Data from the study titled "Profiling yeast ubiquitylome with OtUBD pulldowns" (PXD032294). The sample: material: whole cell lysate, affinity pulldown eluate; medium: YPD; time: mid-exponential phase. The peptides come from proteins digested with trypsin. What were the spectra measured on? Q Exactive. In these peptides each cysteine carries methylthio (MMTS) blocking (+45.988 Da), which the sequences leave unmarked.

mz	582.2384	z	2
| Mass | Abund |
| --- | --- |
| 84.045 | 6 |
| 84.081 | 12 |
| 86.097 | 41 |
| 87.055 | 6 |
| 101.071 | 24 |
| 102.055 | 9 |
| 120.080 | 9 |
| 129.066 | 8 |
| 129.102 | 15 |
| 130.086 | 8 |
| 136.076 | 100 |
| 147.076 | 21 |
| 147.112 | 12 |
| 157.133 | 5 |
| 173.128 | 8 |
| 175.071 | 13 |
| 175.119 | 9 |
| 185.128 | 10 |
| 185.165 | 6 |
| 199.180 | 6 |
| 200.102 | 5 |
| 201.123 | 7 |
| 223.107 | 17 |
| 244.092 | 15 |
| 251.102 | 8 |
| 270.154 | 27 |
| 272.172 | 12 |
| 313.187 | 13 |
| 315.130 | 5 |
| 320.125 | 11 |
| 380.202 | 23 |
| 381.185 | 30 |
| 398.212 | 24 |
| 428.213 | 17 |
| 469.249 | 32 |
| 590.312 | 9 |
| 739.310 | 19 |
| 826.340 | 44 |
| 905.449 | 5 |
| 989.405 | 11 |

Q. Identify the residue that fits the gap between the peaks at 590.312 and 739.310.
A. The spacing of 148.998 matches cysteine (C) with methylthio (MMTS) blocking, whose residue mass is 148.997.

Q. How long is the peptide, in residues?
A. It has 10 residues.

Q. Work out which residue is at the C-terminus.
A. K, lysine.

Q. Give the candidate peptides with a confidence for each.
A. SSYSCSNLEK
Match probability: 0.99

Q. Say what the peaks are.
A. y(1) at 147.112 | y(5) at 590.312 | y(6) at 739.310 | y(7) at 826.340 | y(8) at 989.405 | b(2) at 175.071 | y(1)-H2O at 129.102 | y(1)-NH3 at 130.086 | b(3)-H2O at 320.125 | a(2) at 147.076 | internal-SY-CO at 223.107 | internal-SY at 251.102 | Imm-E-H2O at 84.045 | Imm-K-NH3 at 84.081 | Imm-L/I at 86.097 | Imm-N at 87.055 | Imm-E at 102.055 | Imm-Y at 136.076

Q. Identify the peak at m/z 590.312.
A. m/z 590.312 represents y(5), namely the last 5 residues (SNLEK), charge 1+.